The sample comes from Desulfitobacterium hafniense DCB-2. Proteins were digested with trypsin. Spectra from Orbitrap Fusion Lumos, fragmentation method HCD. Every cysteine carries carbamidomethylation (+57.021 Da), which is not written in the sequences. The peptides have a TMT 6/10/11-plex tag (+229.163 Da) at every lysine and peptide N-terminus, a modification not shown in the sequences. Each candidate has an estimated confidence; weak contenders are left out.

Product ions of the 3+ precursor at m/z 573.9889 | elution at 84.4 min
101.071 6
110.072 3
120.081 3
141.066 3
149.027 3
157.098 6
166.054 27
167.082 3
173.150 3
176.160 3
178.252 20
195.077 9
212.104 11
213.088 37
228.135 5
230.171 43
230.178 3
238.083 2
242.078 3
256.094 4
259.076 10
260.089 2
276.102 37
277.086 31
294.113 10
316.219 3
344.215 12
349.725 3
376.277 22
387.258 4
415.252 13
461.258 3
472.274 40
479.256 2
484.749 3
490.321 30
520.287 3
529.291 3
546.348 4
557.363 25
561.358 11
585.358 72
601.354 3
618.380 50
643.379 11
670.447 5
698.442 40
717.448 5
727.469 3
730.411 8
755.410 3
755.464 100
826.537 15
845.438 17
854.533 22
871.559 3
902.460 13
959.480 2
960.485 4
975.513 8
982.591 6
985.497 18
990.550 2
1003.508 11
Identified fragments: 228.135 int GLG; 230.171 intact tag; 242.078 int GSD-H2O; 260.089 int GSD; 376.277 y1; 490.321 y2; 561.358 y3; 601.354 y4-NH3; 618.380 y4; 643.379 b4; 717.448 y5; 730.411 b5; 845.438 b6; 902.460 b7; 975.513 a8; 985.497 b8-H2O; 990.550 y8; 1003.508 b8
Possible peptides:
* WGLGSDGTVGANK [very high, 99%]
Modifications: only the fixed ones; Mass error: +5.3 ppm; Matched intensity: 30%; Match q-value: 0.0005; Order taken from the database: W1-G4